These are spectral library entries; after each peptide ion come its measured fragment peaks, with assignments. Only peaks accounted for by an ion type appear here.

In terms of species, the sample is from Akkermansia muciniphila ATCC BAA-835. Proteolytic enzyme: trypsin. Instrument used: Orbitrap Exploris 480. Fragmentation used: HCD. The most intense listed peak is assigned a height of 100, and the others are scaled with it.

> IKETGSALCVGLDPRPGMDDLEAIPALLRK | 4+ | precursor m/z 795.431
102.055 [8] = imm E
129.102 [16] = y1-H2O+
147.113 [2] = y1+
242.185 [3] = b2+
286.140 [2] = internal GLD
349.239 [38] = y6++
405.784 [3] = y7++
416.298 [2] = y3+
529.381 [4] = y4+
600.420 [7] = y5+
631.352 [5] = y17+++
644.336 [4] = b13++
654.303 [2] = internal PRPGMD
680.444 [2] = y6-NH3+
685.999 [2] = b20+++
687.375 [3] = b7+
697.471 [100] = y6+
770.920 [2] = b15++
800.456 [4] = b8+
810.558 [5] = y7+
881.602 [6] = y8+
903.467 [5] = b9+
946.525 [15] = y17++
1002.533 [4] = b10+
1010.624 [3] = y9+
1028.500 [20] = b20++
1059.532 [3] = b11+
1085.045 [10] = b21++
1089.094 [4] = y20++
1149.564 [10] = b22++
1176.572 [3] = b23-NH3++
1185.080 [19] = b23++
1190.125 [4] = y22++
1241.631 [4] = b24++
1246.679 [2] = y23++
1287.661 [19] = b13+
Reliability: 99%

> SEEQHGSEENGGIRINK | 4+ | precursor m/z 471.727
101.072 [11] = imm Q
102.055 [43] = imm E
110.071 [73] = imm H
129.102 [100] = y1-H2O+
130.086 [43] = y1-NH3+
147.113 [68] = y1+
189.087 [89] = a2+
217.082 [44] = b2+
261.157 [12] = y2+
379.239 [19] = y7++
436.262 [21] = y8++
556.608 [27] = y15+++
608.824 [12] = y11++
637.326 [48] = y12++
650.255 [14] = b6-H2O+
696.849 [10] = y13-H2O++
700.446 [18] = y6+
705.856 [49] = y13++
757.471 [32] = y7+
871.516 [23] = y8+
Reliability: 99%

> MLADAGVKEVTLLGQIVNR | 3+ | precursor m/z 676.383
101.071 [15] = imm Q
104.053 [15] = imm M
175.119 [10] = y1+
217.137 [54] = a2+
245.132 [21] = b2+
289.162 [8] = y2+
299.171 [5] = internal LGQ
316.168 [6] = b3+
388.230 [21] = y3+
501.314 [19] = y4+
558.289 [5] = b11++
629.372 [13] = y5+
658.326 [9] = b7+
669.369 [8] = y6-NH3+
685.408 [5] = y12++
686.394 [100] = y6+
782.443 [5] = y7-NH3+
798.970 [5] = y15++
799.479 [48] = y7+
856.483 [5] = y16++
883.486 [5] = y17-NH3++
892.009 [19] = y17++
912.570 [12] = y8+
915.461 [6] = b9+
948.552 [6] = y18++
1013.611 [13] = y9+
1112.667 [6] = y10+
1115.588 [14] = b11+
1228.662 [9] = b12+
1241.720 [7] = y11+
1242.714 [7] = y11+ M+1
Reliability: 99%

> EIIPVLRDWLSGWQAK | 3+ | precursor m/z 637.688
101.071 [9] = imm Q
102.055 [15] = a1+
129.102 [78] = y1-H2O+
130.086 [14] = y1-NH3+
147.113 [24] = y1+
159.092 [18] = imm W
200.140 [10] = y2-H2O+
201.123 [10] = y2-NH3+
215.139 [100] = a2+
218.150 [25] = y2+
225.124 [10] = b2-H2O+
243.134 [77] = b2+
331.138 [7] = internal SGW
346.209 [9] = y3+
519.284 [17] = y13+++
519.620 [29] = y13+++ M+1
581.343 [10] = internal PVLRD
589.305 [12] = y5+
676.345 [30] = y6+
680.359 [17] = y11++
729.897 [17] = y12++
767.418 [15] = internal PVLRDW
769.912 [11] = y13-NH3++
770.413 [16] = y13-NH3++ M+1
778.427 [86] = y13++
Reliability: 85%
Could also be: EILPVLRDWLSGWQAK (10%)